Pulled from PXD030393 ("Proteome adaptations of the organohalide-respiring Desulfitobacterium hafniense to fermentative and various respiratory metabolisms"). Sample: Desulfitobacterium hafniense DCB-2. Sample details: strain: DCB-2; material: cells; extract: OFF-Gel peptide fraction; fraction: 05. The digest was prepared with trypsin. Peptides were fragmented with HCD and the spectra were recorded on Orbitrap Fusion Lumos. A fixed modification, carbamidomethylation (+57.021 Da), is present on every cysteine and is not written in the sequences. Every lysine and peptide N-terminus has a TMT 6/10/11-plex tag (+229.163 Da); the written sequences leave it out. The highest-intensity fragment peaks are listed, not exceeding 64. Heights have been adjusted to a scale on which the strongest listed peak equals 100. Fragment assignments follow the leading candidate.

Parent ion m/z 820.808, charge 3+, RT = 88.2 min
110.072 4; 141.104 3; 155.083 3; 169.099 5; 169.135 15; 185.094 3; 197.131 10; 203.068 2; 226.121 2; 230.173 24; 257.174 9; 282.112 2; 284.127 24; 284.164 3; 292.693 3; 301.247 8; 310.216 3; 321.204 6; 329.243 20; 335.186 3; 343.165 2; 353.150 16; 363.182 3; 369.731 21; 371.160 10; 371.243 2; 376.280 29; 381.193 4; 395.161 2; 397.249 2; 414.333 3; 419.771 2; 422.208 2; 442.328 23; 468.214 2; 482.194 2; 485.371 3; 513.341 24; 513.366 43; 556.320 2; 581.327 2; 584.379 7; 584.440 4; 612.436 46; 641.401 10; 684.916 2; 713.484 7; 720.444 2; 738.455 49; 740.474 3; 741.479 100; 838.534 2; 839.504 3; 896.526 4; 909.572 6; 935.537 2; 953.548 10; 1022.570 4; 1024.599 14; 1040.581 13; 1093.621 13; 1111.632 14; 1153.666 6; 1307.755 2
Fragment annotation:
y1 376.280
y2 513.341
y2 2+ 257.174
y3 584.379
y3 2+ 292.693
y4 641.401
y4 2+ 321.204
y5 738.455
y5 2+ 369.731
y6 839.504
y7 896.526
y8 953.548
y9 1040.581
y10 1153.666
b1 329.243
b2 442.328
b3 513.366
b4 612.436
b5 741.479
b6 838.534
b7 909.572
b8 1024.599
b9 1111.632
b11 1307.755
y8-H2O 935.537
y9-H2O 1022.570
b9-H2O 1093.621
a1 301.247
a2 414.333
a3 485.371
a4 584.440
a5 713.484
int. PA-CO 141.104
int. PG 155.083
int. PA 169.099
int. PV-CO 169.135
int. SP 185.094
int. PV 197.131
int. DS 203.068
int. PGA 226.121
int. PAD 284.127
int. SPV 284.164
int. PVL 310.216
int. PGAH 363.182
int. PADS 371.160
int. SPVL 397.249
int. PADSP 468.214
immonium H 110.072
whole tag 230.173
Suggested sequence: VIAVEPADSPVLSGGTPGAHK 0.99
PTMs: only the fixed ones; Calculated mass: 2459.3790 Da; Share of listed intensity explained: 93%; Backbone bonds with an ion: 19 of 20; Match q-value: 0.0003; Observed mass: 2459.402 Da; Order taken from the database: P10-V11